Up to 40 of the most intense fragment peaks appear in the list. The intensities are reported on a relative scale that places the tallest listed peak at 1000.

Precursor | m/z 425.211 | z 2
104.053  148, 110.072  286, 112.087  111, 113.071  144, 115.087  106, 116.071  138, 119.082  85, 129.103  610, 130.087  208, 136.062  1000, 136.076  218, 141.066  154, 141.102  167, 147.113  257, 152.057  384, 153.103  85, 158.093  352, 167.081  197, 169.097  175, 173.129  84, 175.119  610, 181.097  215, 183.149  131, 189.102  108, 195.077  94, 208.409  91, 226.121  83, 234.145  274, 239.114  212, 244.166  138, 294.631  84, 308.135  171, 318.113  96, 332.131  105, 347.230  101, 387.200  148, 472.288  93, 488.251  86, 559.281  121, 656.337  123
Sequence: NAGEMISK, probability 0.90
Modifications: none
Intensity explained: 24%
Residues the ladder does not order: N1-M5
Annotation: 104.053 (Imm-M), 129.103 (y1-H2O), 130.087 (y1-NH3), 147.113 (y1), 158.093 (a2), 234.145 (y2), 347.230 (y3)

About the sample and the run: The sample material stems from Neurospora crassa. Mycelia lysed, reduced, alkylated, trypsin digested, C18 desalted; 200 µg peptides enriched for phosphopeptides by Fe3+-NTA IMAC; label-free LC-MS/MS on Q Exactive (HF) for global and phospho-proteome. The proteins underwent trypsin digestion.